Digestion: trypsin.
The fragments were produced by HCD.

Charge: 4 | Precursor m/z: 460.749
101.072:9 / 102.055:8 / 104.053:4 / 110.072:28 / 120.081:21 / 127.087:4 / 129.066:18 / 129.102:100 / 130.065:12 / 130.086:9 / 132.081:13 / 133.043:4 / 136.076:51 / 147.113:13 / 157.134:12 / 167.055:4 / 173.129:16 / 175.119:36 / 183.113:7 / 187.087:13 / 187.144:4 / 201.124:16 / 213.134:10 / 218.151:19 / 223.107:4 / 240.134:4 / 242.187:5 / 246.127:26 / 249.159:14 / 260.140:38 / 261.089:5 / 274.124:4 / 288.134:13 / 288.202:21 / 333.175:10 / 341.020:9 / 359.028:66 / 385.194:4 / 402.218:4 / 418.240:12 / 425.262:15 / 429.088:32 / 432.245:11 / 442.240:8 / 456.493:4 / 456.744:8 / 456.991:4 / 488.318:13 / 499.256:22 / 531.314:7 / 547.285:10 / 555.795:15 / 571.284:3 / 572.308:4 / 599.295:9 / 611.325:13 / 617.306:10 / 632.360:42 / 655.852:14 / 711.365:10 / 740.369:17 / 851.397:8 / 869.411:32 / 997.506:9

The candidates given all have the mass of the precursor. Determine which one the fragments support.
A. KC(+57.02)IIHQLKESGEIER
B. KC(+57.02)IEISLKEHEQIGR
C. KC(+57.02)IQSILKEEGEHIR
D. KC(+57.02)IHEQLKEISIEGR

C fits best.

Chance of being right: 0.98
Ions assigned:
y1+: 175.119
y7+: 869.411
imm(H): 110.072
y8++: 499.256
y2+: 288.202
y6+: 740.369
y9++: 555.795
y3+: 425.262
y11++: 655.852
y5+: 611.325
y9-NH3++: 547.285
y12-NH3++: 711.365
y3++: 213.134
b5+: 617.306
y8+++: 333.175
y8+: 997.506
imm(Q): 101.072
b5-H2O+: 599.295
imm(E): 102.055
y7-H2O+: 851.397
b3+: 402.218
b3-NH3+: 385.194
imm(C(cam)): 133.043
parent-NH3++++: 456.493